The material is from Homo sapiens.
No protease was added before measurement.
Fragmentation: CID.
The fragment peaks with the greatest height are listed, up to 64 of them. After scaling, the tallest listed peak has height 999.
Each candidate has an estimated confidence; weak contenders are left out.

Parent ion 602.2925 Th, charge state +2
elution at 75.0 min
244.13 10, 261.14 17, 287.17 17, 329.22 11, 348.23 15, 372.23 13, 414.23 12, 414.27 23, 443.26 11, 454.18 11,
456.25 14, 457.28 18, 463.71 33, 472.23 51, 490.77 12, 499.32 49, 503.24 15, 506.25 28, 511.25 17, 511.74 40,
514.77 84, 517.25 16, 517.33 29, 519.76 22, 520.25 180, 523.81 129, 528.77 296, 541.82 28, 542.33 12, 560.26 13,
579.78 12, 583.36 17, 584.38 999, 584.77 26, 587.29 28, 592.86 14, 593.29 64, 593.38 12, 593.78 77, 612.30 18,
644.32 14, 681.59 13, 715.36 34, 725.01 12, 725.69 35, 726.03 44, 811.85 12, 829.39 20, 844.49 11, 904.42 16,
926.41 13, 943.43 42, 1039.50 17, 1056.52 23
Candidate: GLERMGANNLE
Match probability: 0.99
Mods: none; Formula: C48H82N16O18S; Share of listed intensity explained: 35%; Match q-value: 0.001; Protein: Heterogeneous nuclear ribonucleoprotein M (HNRNPM, P52272); Residues: 554-564; Species: Homo sapiens; Neutral mass: 1202.570 Da; Order not shown by the fragments: G1-L2
Peak annotations:
244.13 10 n/a, 261.14 17 y2+, 287.17 17 n/a, 329.22 11 n/a, 348.23 15 n/a, 372.23 13 n/a, 414.23 12 n/a, 414.27 23 n/a, 443.26 11 n/a, 454.18 11 n/a,
456.25 14 b4+, 457.28 18 n/a, 463.71 33 b9-NH3++, 472.23 51 b9++, 490.77 12 n/a, 499.32 49 n/a, 503.24 15 n/a, 506.25 28 n/a, 511.25 17 n/a, 511.74 40 n/a,
514.77 84 n/a, 517.25 16 y9++, 517.33 29 n/a, 519.76 22 b10-H2O++, 520.25 180 b10-NH3++, 523.81 129 n/a, 528.77 296 b10++, 541.82 28 n/a, 542.33 12 n/a, 560.26 13 y5+,
579.78 12 n/a, 583.36 17 n/a, 584.38 999 n/a, 584.77 26 n/a, 587.29 28 b5+, 592.86 14 n/a, 593.29 64 precursor-H2O++, 593.38 12 n/a, 593.78 77 precursor-NH3++, 612.30 18 n/a,
644.32 14 b6+, 681.59 13 n/a, 715.36 34 b7+, 725.01 12 n/a, 725.69 35 n/a, 726.03 44 n/a, 811.85 12 n/a, 829.39 20 b8+, 844.49 11 n/a, 904.42 16 y8+,
926.41 13 b9-NH3+, 943.43 42 b9+, 1039.50 17 b10-NH3+, 1056.52 23 b10+